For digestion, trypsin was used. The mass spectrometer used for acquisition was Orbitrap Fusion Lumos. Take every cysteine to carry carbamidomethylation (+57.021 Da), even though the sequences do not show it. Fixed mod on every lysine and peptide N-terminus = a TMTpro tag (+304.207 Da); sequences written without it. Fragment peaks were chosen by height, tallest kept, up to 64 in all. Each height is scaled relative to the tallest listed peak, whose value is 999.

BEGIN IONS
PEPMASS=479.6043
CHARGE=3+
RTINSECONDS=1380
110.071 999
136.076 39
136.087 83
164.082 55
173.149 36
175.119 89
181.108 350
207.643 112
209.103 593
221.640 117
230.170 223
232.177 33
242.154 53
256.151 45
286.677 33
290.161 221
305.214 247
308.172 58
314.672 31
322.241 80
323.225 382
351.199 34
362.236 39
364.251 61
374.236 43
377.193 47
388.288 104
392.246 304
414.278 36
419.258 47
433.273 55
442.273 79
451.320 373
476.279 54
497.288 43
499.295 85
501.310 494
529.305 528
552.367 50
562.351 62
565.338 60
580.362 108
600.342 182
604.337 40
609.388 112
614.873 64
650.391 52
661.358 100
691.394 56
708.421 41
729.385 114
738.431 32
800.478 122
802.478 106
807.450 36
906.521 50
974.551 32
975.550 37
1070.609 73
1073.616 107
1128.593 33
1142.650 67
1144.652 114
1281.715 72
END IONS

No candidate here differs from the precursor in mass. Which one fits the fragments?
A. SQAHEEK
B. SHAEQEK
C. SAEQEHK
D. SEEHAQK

B
The b and y ions that match come to 3 for A, 7 for B, 2 for C and 2 for D.

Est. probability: 0.99
Ion assignments:
- y1, 451.320
- y2, 580.362
- y3, 708.421
- b1, 392.246
- b2, 529.305
- b3, 600.342
- b4, 729.385
- y2-H2O, 562.351
- y3-NH3, 691.394
- b2-H2O²⁺, 256.151
- a1, 364.251
- a2, 501.310
- internal HA-CO, 181.108
- internal HA, 209.103
- imm(H), 110.071
- whole tag, 305.214